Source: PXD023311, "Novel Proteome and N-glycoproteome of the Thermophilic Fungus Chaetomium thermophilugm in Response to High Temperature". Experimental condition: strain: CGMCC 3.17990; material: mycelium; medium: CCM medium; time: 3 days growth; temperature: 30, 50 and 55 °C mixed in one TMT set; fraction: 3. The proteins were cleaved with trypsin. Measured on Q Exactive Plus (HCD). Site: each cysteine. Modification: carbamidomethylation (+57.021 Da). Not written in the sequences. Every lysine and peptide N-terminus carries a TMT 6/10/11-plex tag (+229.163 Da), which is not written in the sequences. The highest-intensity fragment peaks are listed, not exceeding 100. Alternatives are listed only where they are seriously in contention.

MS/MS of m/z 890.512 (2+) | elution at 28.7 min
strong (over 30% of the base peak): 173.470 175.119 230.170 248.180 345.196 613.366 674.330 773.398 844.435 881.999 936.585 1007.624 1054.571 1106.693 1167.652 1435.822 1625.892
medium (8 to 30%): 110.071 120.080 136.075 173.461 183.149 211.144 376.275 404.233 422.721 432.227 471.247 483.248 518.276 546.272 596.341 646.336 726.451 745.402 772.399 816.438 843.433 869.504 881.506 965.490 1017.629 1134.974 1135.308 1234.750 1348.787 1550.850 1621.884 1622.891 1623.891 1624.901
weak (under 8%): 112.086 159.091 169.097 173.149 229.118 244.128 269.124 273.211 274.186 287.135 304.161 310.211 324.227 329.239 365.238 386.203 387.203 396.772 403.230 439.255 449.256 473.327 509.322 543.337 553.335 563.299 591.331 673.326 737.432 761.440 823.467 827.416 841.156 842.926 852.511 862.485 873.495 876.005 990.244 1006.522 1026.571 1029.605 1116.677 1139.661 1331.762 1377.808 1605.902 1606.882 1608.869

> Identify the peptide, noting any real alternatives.
* DSNQVAPLLPLVER, probability 99%

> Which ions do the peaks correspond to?
112.086 immonium R-NH3, 169.097 internal-AP, 175.119 y1, 183.149 internal-PL-CO, 211.144 internal-PL, 229.118 internal-VE, 230.170 tag ion, 287.135 y2-NH3, 304.161 y2, 310.211 internal-PLV, 324.227 internal-PLL, 345.196 b1, 386.203 y3-NH3, 403.230 y3, 404.233 a2, 432.227 b2, 439.255 internal-PLVE, 518.276 a3, 546.272 b3, 596.341 y5-NH3, 613.366 y5, 646.336 a4, 674.330 b4, 726.451 y6, 745.402 a5, 773.398 b5, 816.438 a6, 827.416 b6-NH3, 844.435 b6, 881.506 parent-H2O++, 881.999 parent-NH3++, 936.585 y8, 1007.624 y9, 1026.571 a8, 1054.571 b8, 1106.693 y10, 1139.661 a9, 1167.652 b9, 1234.750 y11, 1331.762 y12-NH3, 1348.787 y12, 1435.822 y13, 1605.902 b13